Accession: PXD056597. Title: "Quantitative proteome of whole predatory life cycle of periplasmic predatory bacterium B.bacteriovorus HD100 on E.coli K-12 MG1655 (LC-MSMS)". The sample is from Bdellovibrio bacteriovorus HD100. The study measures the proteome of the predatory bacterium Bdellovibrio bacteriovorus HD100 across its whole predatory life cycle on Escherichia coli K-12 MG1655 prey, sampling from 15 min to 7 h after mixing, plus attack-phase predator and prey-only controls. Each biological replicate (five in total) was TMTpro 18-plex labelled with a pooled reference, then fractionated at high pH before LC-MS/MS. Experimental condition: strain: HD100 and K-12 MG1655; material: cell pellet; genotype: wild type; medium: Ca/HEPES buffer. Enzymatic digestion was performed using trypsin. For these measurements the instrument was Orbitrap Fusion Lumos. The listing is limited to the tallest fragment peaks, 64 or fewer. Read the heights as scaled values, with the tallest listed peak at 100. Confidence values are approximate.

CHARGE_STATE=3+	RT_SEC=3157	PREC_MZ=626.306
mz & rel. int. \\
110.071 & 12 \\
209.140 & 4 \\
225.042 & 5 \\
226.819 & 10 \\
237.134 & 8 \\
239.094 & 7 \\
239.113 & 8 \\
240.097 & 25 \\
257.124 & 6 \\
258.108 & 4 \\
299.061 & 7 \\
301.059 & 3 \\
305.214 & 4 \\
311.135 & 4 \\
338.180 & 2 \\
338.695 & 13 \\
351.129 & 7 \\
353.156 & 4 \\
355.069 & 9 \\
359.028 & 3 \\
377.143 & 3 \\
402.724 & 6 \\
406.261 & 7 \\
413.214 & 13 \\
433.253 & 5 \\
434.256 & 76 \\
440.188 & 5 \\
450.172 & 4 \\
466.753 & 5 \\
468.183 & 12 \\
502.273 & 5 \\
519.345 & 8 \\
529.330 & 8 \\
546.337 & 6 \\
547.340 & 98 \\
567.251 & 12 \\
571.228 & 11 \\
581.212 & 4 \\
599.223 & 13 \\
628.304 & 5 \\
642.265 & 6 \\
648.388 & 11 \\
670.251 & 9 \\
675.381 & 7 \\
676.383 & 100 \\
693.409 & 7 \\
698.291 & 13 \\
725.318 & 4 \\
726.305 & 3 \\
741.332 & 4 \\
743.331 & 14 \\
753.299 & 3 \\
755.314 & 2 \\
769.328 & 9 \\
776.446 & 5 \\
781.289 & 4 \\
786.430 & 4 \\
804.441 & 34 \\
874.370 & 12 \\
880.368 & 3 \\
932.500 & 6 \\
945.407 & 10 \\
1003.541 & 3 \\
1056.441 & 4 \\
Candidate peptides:
1. (tmtpro)-ELEQQAMDNTHVGT | confident
Molecular formula: C71[13C]7H126N20[15N]2O29S; Cleavages seen: 9 of 13; Order not fixed by the main ion series: N9-T10, H11-T14
Labelled peaks: 110.071 -> imm H; 209.140 -> internal HV-CO; 237.134 -> internal HV; 239.113 -> internal TH; 240.097 -> internal EQ-H2O; 257.124 -> internal QQ; 258.108 -> internal EQ; 305.214 -> intact tag; 338.180 -> internal THV; 353.156 -> internal NTH; 406.261 -> a1; 413.214 -> y4; 434.256 -> b1; 468.183 -> internal DNTH; 519.345 -> a2; 529.330 -> b2-H2O; 547.340 -> b2; 628.304 -> y6; 648.388 -> a3; 676.383 -> b3; 725.318 -> y7-H2O; 726.305 -> y7-NH3; 743.331 -> y7; 776.446 -> a4; 786.430 -> b4-H2O; 804.441 -> b4; 874.370 -> y8; 932.500 -> b5; 945.407 -> y9; 1003.541 -> b6; 1056.441 -> y10-NH3